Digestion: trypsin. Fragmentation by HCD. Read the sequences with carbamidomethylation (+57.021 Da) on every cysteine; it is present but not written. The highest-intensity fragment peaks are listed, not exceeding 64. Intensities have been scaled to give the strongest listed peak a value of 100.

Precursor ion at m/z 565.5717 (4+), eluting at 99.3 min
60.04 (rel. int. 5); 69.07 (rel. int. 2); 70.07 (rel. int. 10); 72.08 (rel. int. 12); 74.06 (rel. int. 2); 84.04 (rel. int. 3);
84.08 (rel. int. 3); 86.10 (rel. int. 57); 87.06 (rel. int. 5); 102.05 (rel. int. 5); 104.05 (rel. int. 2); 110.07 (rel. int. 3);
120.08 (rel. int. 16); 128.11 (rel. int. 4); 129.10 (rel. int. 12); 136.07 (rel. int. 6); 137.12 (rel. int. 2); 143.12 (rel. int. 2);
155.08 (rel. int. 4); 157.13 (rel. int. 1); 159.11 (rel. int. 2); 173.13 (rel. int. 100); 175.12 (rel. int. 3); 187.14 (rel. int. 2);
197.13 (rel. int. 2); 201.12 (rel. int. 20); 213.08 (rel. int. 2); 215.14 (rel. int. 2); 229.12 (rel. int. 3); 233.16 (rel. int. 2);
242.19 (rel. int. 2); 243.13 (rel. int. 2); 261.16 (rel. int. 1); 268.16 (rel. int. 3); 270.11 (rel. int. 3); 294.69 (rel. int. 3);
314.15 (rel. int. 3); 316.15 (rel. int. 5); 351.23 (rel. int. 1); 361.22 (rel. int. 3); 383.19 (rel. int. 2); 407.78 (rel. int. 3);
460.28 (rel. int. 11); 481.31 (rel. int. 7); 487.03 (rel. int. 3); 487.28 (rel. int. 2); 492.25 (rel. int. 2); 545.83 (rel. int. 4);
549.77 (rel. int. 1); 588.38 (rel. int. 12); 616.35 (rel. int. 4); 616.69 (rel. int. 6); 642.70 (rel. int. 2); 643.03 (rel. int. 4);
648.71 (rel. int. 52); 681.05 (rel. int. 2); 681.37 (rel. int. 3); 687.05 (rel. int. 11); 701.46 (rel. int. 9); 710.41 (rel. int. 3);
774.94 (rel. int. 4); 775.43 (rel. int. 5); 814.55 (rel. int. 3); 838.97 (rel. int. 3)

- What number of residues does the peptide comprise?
  Residues: 20.

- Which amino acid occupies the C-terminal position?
  R, that is, arginine.

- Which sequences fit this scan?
  SIDPGLKEDTLQ[+0.9840]FLIKVVSR
Probability correct: 0.99
Also possible: none in contention

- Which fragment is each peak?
  173.13 → a(2)
86.10 → Imm-L/I
648.71 → y(17)+++
201.12 → b(2)
120.08 → Imm-F
72.08 → Imm-V
588.38 → y(5)
687.05 → y(18)+++
460.28 → y(4)
70.07 → Imm-P
701.46 → y(6)
481.31 → y(8)++
616.69 → y(16)+++ isotope
60.04 → a(1)
316.15 → b(3)
102.05 → Imm-E
774.94 → y(13)++
155.08 → internal PG
616.35 → y(16)+++
545.83 → y(9)++
84.08 → Imm-K-NH3
361.22 → y(3)
294.69 → y(5)++
84.04 → Imm-E-H2O
814.55 → y(7)
838.97 → y(14)++
175.12 → y(1)
268.16 → internal PGL
270.11 → internal DPG
710.41 → y(12)++
407.78 → y(7)++
229.12 → internal ID
215.14 → internal TL
74.06 → Imm-T
187.14 → internal TL-CO
242.19 → internal LK
383.19 → internal IDPG
197.13 → internal TL-H2O
233.16 → internal FL-CO
243.13 → internal LQ[+0.9840]
213.08 → internal DP
351.23 → y(6)++
261.16 → internal FL

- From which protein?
  Condensin complex subunit 1 (NCAPD2, Q15021), residues 72 to 91.